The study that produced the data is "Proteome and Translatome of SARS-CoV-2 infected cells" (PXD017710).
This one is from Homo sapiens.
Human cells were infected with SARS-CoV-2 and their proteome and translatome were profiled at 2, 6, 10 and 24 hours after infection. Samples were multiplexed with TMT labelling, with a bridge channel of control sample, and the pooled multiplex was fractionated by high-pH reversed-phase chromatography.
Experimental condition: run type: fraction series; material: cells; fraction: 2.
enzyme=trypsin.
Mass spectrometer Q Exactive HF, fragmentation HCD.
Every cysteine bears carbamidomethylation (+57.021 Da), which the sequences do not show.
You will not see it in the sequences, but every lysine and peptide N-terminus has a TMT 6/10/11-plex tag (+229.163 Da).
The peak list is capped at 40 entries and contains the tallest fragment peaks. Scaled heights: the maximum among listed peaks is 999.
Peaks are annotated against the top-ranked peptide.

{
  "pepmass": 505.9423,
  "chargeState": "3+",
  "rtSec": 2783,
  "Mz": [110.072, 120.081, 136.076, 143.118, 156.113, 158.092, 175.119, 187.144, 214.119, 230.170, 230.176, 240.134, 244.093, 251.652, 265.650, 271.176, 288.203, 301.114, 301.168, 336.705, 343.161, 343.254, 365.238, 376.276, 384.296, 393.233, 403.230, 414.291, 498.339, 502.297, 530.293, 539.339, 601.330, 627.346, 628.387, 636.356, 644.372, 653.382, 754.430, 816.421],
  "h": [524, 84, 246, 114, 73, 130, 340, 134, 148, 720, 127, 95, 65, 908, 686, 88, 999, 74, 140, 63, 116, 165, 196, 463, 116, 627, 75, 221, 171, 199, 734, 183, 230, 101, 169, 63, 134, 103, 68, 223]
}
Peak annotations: {"288.203": "y(2)", "530.293": "b(2)", "230.170": "whole tag", "265.650": "b(2)^2", "393.233": "b(1)", "110.072": "Imm-H", "175.119": "y(1)", "136.076": "Imm-Y", "601.330": "b(3)", "816.421": "y(7)", "502.297": "a(2)", "365.238": "a(1)", "301.168": "b(3)^2", "644.372": "y(5)", "158.092": "y(1)-NH3", "343.161": "int AVGD", "627.346": "y(5)-NH3", "271.176": "y(2)-NH3", "403.230": "y(3)", "301.114": "int GDQ", "244.093": "int DQ"}
Sequences that fit:
  YHAVGDQLDLR [confident]
Mods: only the fixed ones
Chemical formula: C64[13C]4H107N18[15N]O20
Theoretical neutral mass: 1514.8044 Da
Matched intensity: 66%
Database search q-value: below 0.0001
Measured neutral mass: 1514.805 Da
Order taken from the database: G5-D6, Q7-L8